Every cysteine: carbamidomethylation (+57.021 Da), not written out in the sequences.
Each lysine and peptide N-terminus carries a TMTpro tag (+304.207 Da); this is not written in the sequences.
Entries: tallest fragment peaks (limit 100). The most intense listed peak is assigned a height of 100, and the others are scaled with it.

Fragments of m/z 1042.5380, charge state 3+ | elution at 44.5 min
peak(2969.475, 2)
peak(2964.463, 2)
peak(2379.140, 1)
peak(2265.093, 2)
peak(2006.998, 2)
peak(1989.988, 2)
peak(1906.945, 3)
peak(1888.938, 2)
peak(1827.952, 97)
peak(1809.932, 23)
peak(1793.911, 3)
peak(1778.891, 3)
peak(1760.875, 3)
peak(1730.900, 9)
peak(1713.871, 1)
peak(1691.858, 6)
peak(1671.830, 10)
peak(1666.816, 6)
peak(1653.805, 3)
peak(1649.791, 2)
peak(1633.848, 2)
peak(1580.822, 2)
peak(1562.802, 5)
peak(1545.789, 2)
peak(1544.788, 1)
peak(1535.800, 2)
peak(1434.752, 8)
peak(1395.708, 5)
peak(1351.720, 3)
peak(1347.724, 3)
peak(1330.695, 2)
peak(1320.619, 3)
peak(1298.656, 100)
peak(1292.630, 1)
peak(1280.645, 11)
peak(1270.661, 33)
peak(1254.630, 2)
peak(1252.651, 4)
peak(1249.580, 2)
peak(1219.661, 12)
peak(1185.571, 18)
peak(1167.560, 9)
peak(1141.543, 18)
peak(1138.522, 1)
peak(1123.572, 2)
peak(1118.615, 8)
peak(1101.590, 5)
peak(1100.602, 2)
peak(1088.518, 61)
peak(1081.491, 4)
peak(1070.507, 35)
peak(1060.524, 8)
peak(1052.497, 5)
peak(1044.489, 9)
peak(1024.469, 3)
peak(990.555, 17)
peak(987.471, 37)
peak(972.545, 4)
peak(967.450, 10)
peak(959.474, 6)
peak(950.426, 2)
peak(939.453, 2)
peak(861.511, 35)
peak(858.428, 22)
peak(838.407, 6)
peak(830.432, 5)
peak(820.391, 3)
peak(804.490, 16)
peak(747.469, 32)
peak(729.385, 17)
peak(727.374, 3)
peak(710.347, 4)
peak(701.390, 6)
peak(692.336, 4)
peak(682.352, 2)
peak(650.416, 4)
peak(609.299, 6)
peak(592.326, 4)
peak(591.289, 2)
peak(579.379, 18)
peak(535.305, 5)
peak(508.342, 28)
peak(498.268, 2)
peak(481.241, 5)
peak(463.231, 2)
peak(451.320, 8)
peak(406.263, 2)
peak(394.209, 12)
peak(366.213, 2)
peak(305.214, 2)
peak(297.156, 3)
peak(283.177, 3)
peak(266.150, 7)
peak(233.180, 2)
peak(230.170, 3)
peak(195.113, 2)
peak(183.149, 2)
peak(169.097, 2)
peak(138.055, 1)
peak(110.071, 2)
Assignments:
* 451.320 = y1
* 508.342 = y2
* 579.379 = y3
* 650.416 = y4
* 747.469 = y5
* 804.490 = y6
* 861.511 = y7
* 990.555 = y8
* 1118.615 = y9
* 1219.661 = y10
* 1347.724 = y11
* 1434.752 = y12
* 1562.802 = y13
* 1633.848 = y14
* 1730.900 = y15
* 1827.952 = y16
* 406.263 = b1
* 535.305 = b2
* 592.326 = b3
* 729.385 = b4
* 858.428 = b5
* 987.471 = b6
* 1088.518 = b7
* 1185.571 = b8
* 1298.656 = b9
* 1395.708 = b10
* 1691.858 = b13
* 1778.891 = b14
* 1906.945 = b15
* 2265.093 = b18
* 2379.140 = b20
* 972.545 = y8-H2O
* 1100.602 = y9-H2O
* 1101.590 = y9-NH3
* 1330.695 = y11-NH3
* 1544.788 = y13-H2O
* 1713.871 = y15-NH3
* 1809.932 = y16-H2O
* 1070.507 = b7-H2O
* 1167.560 = b8-H2O
* 1280.645 = b9-H2O
* 1545.789 = b12-H2O
* 1760.875 = b14-H2O
* 1888.938 = b15-H2O
* 1989.988 = b16-H2O
* 701.390 = a4
* 830.432 = a5
* 959.474 = a6
* 1060.524 = a7
* 1270.661 = a9
* 169.097 = int. PA
* 195.113 = int. PP
* 266.150 = int. PPA
* 297.156 = int. PAQ
* 394.209 = int. PPAQ
* 481.241 = int. PPAQS
* 609.299 = int. PPAQSQ
* 110.071 = H immonium
* 305.214 = cleaved tag
Putative IDs:
#1 TEGHEETPLPPAQSQTQEGGPAAGK - 0.99
Bond coverage: 24 of 24 | Source protein: Microtubule-associated protein 6 (Map6, Q63560) | Species: Rattus norvegicus | Observed mass: 3124.592 Da | Stretches of unproven order: none

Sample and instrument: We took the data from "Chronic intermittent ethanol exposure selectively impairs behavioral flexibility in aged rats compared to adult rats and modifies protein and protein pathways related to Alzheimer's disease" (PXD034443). The specimen is from Rattus norvegicus. Sample details: material: hippocampus; time: young adult (8 weeks old at start); tmt mix: ethanol gavage and water gavage rats; fraction: 11. Cleaved with trypsin. Analysis was carried out on Q Exactive HF.